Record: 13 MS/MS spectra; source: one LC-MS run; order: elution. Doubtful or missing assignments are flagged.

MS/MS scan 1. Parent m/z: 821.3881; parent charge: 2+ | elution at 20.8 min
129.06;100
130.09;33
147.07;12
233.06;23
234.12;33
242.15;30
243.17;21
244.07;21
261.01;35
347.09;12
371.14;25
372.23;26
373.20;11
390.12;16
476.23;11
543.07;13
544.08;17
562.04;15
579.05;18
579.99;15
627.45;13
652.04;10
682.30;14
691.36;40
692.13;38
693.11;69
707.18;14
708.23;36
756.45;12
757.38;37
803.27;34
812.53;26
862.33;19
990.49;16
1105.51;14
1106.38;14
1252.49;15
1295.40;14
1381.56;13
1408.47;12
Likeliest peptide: MEEFDKEKEELSK
Confidence: 99%
Bonds covered: 9 of 12; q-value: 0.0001; From protein: Hsp90 co-chaperone Cdc37 (cdc37.S, Q8AVN8)
Peak assignments: y1-H2O (129.06), y11(2+) (691.36), b2 (261.01), y2 (234.12), precursor-H2O(2+) (812.53), a2 (233.06), y7 (862.33), y8 (990.49), b3 (390.12), y10 (1252.49), y11-H2O(2+) (682.30), y9 (1105.51), b10 (1295.40), y11 (1381.56), b11 (1408.47), y3 (347.09), y1 (147.07), y4 (476.23), b5 (652.04)

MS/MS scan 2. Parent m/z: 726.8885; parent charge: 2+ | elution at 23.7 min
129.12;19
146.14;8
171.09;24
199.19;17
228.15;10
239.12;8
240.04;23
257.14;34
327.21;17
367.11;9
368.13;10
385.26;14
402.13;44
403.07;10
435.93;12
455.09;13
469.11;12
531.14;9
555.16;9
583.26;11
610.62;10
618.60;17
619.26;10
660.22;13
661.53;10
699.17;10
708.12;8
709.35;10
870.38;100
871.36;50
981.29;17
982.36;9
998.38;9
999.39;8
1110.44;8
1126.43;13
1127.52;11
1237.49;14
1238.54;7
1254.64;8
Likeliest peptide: VVQQQPLEEPSAK
Confidence: 99%
Bonds covered: 7 of 12; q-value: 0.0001; From protein: Integrator complex subunit 4 (ints4, Q68F70)
Peak assignments: y8 (870.38), y8 13C (871.36), y4 (402.13), a2 (171.09), y1-H2O (129.12), b3 (327.21), b2 (199.19), y11-NH3 (1237.49), y10 (1126.43), y6 (660.22), b4 (455.09), y8(2+) (435.93), b5 (583.26), y10 13C (1127.52), y4 13C (403.07), y5 (531.14), y9 (998.38), y11 (1254.64), y11-NH3 13C (1238.54)

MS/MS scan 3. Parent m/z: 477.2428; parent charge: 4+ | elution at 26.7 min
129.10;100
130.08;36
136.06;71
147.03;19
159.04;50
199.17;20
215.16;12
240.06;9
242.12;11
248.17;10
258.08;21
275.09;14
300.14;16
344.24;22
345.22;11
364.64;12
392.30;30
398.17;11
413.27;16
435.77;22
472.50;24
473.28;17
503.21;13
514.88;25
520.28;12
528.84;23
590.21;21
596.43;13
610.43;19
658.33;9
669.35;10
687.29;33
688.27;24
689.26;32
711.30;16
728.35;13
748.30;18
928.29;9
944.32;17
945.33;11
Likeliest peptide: KYKTPDHWYPSDLQK
Confidence: 99%
Bonds covered: 7 of 14; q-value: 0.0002
Peak assignments: y1-H2O (129.10), imm(Y) (136.06), imm(W) (159.04), y6 (687.29), a3 (392.30), b8(2+) (528.84), y6(2+) (344.24), b7(2+) (435.77), y5 (590.21), y2-NH3 (258.08), y1 (147.03), b9(2+) (610.43), y2 (275.09), y4 (503.21), y6-H2O (669.35)

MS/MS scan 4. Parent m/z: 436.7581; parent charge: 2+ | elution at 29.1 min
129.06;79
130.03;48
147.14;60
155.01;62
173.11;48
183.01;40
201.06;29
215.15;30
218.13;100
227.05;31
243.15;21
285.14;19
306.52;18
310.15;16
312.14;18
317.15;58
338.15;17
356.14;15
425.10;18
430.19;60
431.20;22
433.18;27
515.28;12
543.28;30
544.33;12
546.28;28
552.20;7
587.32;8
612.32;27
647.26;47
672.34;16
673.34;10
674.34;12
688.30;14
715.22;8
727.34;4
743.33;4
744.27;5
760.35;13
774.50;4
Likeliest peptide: EAEILVAK
Confidence: 99%
Bonds covered: 7 of 7; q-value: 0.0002
Peak assignments: y2 (218.13), y1-H2O (129.06), y4 (430.19), y1 (147.14), y3 (317.15), a2 (173.11), b2-H2O (183.01), y5 (543.28), b2 (201.06), y4 13C (431.20), b3-H2O (312.14), b4-H2O (425.10), y6 (672.34), y5 13C (544.33), y7 (743.33)

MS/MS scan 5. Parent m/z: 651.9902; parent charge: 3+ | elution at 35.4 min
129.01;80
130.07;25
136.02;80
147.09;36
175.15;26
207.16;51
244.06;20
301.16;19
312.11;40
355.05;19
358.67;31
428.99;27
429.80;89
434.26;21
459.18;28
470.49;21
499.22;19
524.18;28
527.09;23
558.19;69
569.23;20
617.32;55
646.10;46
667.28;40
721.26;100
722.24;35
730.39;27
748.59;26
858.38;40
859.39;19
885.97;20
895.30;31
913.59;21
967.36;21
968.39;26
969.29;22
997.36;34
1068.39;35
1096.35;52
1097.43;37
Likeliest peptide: QAGREEYYVHYVGLNR
Confidence: 99%
Bonds covered: 8 of 15; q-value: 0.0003
Peak assignments: y6 (721.26), y7(2+) (429.80), imm(Y) (136.02), y5 (558.19), b10(2+) (617.32), b9 (1096.35), b4(2+) (207.16), precursor-H2O(3+) (646.10), y7 (858.38), b9 13C (1097.43), y6 13C (722.24), b8 (997.36), b5-H2O (524.18), y4 (459.18), b12(2+) (748.59), y1 (175.15), y15(2+) (913.59), b8(2+) or b12(3+) (499.22), y7 13C (859.39)

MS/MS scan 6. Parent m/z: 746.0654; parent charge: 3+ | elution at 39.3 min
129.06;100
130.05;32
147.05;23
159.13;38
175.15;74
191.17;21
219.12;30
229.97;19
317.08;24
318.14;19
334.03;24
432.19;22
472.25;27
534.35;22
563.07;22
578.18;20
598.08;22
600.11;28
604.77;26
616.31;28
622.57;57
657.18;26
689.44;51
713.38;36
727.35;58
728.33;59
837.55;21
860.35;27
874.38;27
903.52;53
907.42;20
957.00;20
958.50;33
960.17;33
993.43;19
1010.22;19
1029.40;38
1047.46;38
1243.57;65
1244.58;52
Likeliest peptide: ASASNFTSKVPVTNDETKLVK
Confidence: 90%
Bonds covered: 8 of 20; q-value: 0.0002
Peak assignments: y1-H2O (129.06), y11 (1243.57), y11(2+) (622.57), y16(2+) (903.52), y11 13C (1244.58), b2 (159.13), y9 (1047.46), y17(2+) (960.17), b4 (317.08), y1 (147.05), b6 (578.18), b10 (993.43), b3 (229.97)

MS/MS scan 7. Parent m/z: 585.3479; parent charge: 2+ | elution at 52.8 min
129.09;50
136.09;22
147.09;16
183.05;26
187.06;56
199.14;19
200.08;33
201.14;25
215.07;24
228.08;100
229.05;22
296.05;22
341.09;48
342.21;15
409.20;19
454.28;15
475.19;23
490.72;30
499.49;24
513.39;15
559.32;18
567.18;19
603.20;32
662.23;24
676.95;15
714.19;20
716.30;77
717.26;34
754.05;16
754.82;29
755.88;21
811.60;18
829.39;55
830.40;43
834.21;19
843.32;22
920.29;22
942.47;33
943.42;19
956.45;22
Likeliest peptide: LNLLIQEQAK
Confidence: 99%
Bonds covered: 6 of 9; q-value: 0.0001
Peak assignments: b2 (228.08), y6 (716.30), y7 (829.39), y1-H2O (129.09), b3 (341.09), y6 13C (717.26), a2 (200.08), y8 (942.47), y5 (603.20), y4 (475.19), y8 13C (943.42), b5 (567.18), y1 (147.09), b4 (454.28)

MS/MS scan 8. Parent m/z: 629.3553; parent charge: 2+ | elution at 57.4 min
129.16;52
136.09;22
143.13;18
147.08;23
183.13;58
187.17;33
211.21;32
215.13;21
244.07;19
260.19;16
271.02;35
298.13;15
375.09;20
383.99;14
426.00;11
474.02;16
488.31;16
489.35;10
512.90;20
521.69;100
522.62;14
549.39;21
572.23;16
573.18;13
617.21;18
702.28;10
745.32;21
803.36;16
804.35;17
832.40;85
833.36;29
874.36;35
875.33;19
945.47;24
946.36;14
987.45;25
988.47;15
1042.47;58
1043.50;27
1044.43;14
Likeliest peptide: AAQLATEVVDLK
Confidence: 99%
Bonds covered: 7 of 11; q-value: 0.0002
Peak assignments: y8 (874.36), b3 (271.02), y9 (987.45), y1 (147.08), y10-H2O(2+) (549.39), y3 (375.09), y8 13C (875.33), y2 (260.19), y7 (803.36), y9 13C (988.47), b4 (383.99), y6 (702.28)

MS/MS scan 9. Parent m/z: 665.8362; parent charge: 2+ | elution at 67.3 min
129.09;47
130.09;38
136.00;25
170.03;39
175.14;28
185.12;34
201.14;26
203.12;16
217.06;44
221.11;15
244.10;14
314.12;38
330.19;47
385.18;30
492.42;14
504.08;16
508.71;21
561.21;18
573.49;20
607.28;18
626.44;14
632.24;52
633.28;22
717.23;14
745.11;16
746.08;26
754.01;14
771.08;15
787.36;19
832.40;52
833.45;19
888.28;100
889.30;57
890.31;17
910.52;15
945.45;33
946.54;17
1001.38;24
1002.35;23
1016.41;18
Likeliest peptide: TDLITTSFNYR
Confidence: 99%
Bonds covered: 5 of 10; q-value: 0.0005
Peak assignments: y7 (888.28), y7 13C (889.30), b3 (330.19), b2 (217.06), y1 (175.14), imm(Y) (136.00), y8 (1001.38), y6 (787.36), y8-H2O(2+) (492.42)

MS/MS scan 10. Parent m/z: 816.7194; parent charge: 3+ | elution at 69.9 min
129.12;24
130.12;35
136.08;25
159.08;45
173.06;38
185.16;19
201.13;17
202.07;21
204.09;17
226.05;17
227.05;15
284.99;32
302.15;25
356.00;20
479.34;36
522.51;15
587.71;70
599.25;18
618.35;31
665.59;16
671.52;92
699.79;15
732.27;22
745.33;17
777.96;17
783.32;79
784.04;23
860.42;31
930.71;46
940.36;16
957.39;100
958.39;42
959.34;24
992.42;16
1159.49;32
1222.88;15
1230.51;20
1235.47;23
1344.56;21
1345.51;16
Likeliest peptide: WDAENLFEVNASDPQAQNSKGK
Confidence: 90%
Bonds covered: 8 of 21; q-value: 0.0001; From protein: Leucine--tRNA ligase, cytoplasmic (lars1.L, Q6AX83)
Peak assignments: y9 (957.39), imm(W) (159.08), y9(2+) (479.34), y11 (1159.49), y8 (860.42), b2 (302.15), y7 (732.27), y13 (1344.56), y12 (1230.51), y15-H2O(2+) (777.96), y2 (204.09), y9-NH3 (940.36), y13 13C (1345.51)

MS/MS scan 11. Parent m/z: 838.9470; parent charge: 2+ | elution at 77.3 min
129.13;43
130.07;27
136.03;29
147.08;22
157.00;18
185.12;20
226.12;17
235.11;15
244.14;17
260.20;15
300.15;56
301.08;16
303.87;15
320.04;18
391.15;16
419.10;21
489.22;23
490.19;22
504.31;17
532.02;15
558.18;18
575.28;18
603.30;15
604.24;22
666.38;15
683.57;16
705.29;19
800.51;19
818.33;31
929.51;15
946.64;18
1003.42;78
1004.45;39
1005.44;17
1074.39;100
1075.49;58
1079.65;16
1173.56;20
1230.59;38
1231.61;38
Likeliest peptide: LADFGVAGQLTDTQIK
Confidence: 98%
Bonds covered: 13 of 15
Peak assignments: y10 (1074.39), y9 (1003.42), y10 13C (1075.49), b3 (300.15), y1-H2O (129.13), y9 13C (1004.45), y12 (1230.59), y7 (818.33), y4 (489.22), y1 (147.08), y5 (604.24), a4 (419.10), b2 (185.12), y11 (1173.56), y6 (705.29), y8 (946.64), a6 (575.28), a2 (157.00), b5 (504.31), y2 (260.20), y8-NH3 (929.51), b6 (603.30)

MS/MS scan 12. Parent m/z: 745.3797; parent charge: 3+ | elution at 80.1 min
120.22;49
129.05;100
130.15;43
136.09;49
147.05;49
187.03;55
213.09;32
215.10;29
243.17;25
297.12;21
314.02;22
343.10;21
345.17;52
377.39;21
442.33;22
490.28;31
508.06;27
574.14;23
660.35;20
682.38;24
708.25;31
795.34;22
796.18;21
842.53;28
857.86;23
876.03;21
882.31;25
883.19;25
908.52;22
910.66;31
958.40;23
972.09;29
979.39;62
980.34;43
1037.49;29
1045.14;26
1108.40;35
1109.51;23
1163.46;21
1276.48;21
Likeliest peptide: KYSDLTSLEAFPSSSIYPTK
Confidence: 99%
Bonds covered: 9 of 19; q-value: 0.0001; From protein: Maternal DNA replication licensing factor mcm3 (mmcm3, P49739)
Peak assignments: y1-H2O (129.05), y9 (979.39), y3 (345.17), y1 (147.05), imm(Y) (136.09), y9 13C (980.34), b10 (1108.40), y9(2+) (490.28), y6 or b6 (708.25), b9 (1037.49), y18(2+) (972.09), y4 (508.06), y8 (882.31), b10 13C (1109.51), y7 (795.34)

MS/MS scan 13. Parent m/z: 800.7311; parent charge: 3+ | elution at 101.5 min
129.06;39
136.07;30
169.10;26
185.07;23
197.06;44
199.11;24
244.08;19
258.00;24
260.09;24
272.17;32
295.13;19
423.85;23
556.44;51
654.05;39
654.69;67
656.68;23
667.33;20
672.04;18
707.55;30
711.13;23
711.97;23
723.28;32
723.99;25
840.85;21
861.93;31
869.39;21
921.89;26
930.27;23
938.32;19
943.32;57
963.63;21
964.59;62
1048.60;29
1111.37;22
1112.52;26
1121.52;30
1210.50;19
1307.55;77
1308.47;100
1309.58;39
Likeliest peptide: LAMQEFM(+15.99)ILPVGADSFKEAMR
Confidence: 70%
Competing matches: LAM(+15.99)QEFMILPVGADSFKEAMR, probability 20%
Peak assignments (best match): y12 (1307.55), y12(2+) (654.69), y10(2+) (556.44), y13(2+) (711.13), b2 (185.07), y10 (1111.37), y15(2+) (840.85), y11 (1210.50)

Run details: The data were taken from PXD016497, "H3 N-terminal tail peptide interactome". The biological source of the sample is Xenopus laevis. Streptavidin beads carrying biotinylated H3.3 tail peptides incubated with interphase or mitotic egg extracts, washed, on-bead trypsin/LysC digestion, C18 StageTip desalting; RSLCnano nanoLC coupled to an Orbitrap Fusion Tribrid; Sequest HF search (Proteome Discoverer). Experimental condition: material: egg extract; extract: biotinylated H3.3 N-terminal tail peptide pull-down, streptavidin beads. Protease used: trypsin. Fragmentation was carried out by HCD. Fragments were measured at unit resolution, so match them within 0.5 m/z.